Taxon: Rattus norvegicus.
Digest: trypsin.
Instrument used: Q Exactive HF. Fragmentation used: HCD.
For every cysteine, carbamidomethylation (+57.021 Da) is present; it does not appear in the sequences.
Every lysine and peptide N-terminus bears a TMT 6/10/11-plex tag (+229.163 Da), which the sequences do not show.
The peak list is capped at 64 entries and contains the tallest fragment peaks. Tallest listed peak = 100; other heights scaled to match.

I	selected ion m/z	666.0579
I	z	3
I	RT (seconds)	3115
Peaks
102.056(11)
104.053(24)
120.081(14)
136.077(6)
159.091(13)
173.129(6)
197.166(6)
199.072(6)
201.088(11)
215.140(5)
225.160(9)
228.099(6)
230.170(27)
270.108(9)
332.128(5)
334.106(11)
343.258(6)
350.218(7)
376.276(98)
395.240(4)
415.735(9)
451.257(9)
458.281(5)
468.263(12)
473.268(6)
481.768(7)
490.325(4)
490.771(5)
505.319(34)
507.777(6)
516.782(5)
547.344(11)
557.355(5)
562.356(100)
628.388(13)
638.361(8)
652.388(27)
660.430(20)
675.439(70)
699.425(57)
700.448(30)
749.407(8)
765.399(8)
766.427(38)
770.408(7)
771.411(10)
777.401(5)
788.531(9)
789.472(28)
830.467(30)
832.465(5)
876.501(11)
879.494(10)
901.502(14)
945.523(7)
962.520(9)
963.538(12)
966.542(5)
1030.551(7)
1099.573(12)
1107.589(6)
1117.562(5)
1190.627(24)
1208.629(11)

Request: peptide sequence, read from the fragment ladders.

Taking the precursor at m/z 666.0579 with its charge of 3+, we get a neutral mass of 1995.152 Da.

y series, reading in from the C-terminus, initial value water plus a proton (19.018):
y1 376.276: +357.258 = K(+229.16)
y2 562.356: +186.080 = W
y3 675.439: +113.083 = L/I
y4 788.531: +113.092 = L/I
From: last y ion; to: whole peptide (MH+); difference: 1207.63 = a stretch that the mass alone does not identify

b ladder from the N-terminus, baseline proton = 1.007:
b1 343.258: +342.251 = L/I with the terminal +229.16
b2 490.325: +147.067 = F
b3 547.344: +57.019 = G
b4 660.430: +113.086 = L/I
b5 789.472: +129.042 = E
b6 876.501: +87.029 = S
b7 963.538: +87.037 = S
b9 1107.589: +144.051 = a gap that could be G + S
b10 1208.629: +101.040 = T

Partial sequence: LFGLESS[gap 144.051]TLLWK. L = Leu or Ile.

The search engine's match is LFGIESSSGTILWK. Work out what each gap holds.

SG accounts for the 144.051 gap (calc. 144.053).
Peptide mass: 1995.145 Da (calculated).

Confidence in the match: 99%
Labelled peaks:
102.056: immonium E
120.081: immonium F
159.091: immonium W
215.140: internal-TI
230.170: tag ion
343.258: b(1)
376.276: y(1)
490.325: b(2)
547.344: b(3)
562.356: y(2)
660.430: b(4)
675.439: y(3)
788.531: y(4)
789.472: b(5)
876.501: b(6)
945.523: b(7)-H2O
963.538: b(7)
1107.589: b(9)
1190.627: b(10)-H2O
1208.629: b(10)